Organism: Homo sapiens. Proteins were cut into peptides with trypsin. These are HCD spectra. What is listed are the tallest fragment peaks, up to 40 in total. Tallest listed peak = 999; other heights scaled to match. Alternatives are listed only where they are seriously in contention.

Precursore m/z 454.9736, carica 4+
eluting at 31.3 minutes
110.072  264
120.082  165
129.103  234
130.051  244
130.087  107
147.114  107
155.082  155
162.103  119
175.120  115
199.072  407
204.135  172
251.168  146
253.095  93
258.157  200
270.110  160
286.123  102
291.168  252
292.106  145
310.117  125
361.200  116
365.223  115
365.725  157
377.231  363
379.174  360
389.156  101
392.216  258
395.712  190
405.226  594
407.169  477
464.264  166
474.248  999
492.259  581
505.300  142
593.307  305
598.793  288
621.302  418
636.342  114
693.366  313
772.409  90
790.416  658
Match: RTFSEPGDHPGMLTSGK (0.99)
Modified residues: none
Precursor mass error: +4.3 ppm
Backbone bonds with an ion: 12 of 16
From protein: Uridine-cytidine kinase 1 (UCK1, Q9HA47)
Position in protein: 250-266
Protein's organism: Homo sapiens
Neutral mass: 1815.865 Da
Order not shown by the fragments: R1-T2, P6-H9
Peak labels: 147.11 y1; 204.14 y2; 291.17 y3; 392.22 y4; 505.30 y5; 636.34 y6; 693.37 y7; 790.42 y8; 395.71 y8++; 598.79 y12++; 258.16 b2; 405.23 b3; 492.26 b4; 621.30 b5; 129.10 y1-H2O; 130.09 y1-NH3; 772.41 y8-H2O; 474.25 b4-H2O; 377.23 a3; 464.26 a4; 593.31 a5; 155.08 internal PG; 253.10 internal DH; 270.11 internal PGD; 286.12 internal PGM; 310.12 internal GDH; 407.17 internal PGDH; 110.07 immonium H; 120.08 immonium F